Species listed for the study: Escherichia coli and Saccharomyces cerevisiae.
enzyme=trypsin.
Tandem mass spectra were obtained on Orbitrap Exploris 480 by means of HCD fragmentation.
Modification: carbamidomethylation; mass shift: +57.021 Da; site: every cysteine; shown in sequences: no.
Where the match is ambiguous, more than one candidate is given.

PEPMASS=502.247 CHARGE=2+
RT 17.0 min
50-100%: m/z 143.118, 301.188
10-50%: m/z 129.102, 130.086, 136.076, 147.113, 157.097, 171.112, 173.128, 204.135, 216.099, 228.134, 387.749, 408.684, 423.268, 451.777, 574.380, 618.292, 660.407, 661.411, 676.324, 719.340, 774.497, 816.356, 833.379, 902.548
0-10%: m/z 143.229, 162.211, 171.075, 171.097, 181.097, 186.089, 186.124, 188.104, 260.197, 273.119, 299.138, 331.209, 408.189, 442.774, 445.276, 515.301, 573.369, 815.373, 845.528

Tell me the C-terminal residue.
Lysine (K).

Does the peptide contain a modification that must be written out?
No, none to report.

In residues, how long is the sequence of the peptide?
The peptide is 10 residues long.

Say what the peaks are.
129.102 y1-H2O, 130.086 y1-NH3, 143.118 a2, 147.113 y1, 171.112 b2, 186.124 y2-H2O, 188.104 int NT-CO, 204.135 y2, 216.099 int NT, 273.119 int NTG, 301.188 y3, 408.189 y8-H2O 2+, 408.684 y8-NH3 2+, 618.292 y6, 719.340 y7, 815.373 y8-H2O, 816.356 y8-NH3, 833.379 y8

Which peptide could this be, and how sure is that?
AVNTGMEPGK (prob. 0.99)
Probable second peptide in the scan: VGALSKGQLK [z=2] - 157.097 b2, 228.134 b3, 260.197 y2, 445.276 y4, 573.369 y5, 660.407 y6